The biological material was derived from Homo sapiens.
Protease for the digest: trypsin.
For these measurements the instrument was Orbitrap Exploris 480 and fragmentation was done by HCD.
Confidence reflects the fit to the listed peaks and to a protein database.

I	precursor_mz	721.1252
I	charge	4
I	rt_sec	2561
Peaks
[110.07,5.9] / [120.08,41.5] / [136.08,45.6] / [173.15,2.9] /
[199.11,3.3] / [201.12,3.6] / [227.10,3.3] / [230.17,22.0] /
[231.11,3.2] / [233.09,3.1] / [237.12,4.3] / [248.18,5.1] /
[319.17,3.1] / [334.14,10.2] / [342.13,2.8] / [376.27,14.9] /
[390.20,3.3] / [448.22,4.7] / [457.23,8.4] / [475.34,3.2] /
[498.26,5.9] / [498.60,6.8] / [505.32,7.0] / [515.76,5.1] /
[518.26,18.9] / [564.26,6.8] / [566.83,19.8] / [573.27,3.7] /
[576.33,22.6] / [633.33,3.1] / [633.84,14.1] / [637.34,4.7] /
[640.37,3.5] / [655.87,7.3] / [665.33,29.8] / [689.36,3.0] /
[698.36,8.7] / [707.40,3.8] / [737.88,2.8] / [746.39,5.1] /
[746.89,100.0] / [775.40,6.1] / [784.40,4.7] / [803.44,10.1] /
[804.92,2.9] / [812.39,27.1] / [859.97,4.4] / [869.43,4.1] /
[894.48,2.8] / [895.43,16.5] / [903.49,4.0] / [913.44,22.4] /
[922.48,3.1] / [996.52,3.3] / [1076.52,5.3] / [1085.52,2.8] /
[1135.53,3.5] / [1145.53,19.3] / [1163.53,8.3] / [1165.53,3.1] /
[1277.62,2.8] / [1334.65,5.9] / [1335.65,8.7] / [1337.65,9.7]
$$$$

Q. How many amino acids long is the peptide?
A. 17 amino acid residues.

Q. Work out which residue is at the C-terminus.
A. The residue is lysine (K).

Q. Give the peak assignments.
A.
376.27  y1
505.32  y2
576.33  y5++
633.84  y6++
698.36  y7++
746.89  y8++
498.26  y8+++
803.44  y9++
859.97  y10++
903.49  y11++
390.20  b1
518.26  b2
665.33  b3
812.39  b4
913.44  b5
1076.52  b6
1163.53  b7
689.36  y7-H2O++
737.88  y8-H2O++
894.48  y11-H2O++
895.43  b5-H2O
1145.53  b7-H2O
637.34  a3
784.40  a4
199.11  int. PE-CO
201.12  int. SL
227.10  int. PE
342.13  int. PED
120.08  imm. F
136.08  imm. Y
230.17  intact tag
498.60  y8+++ 13C

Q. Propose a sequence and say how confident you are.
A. (+229.16)-C(+57.02)QFFTYSLLPEDC(+57.02)K(+229.16)EEK(+229.16)
Match probability: 0.99

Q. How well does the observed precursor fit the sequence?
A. Error in ppm: +2.4 (calculated m/z 721.1234).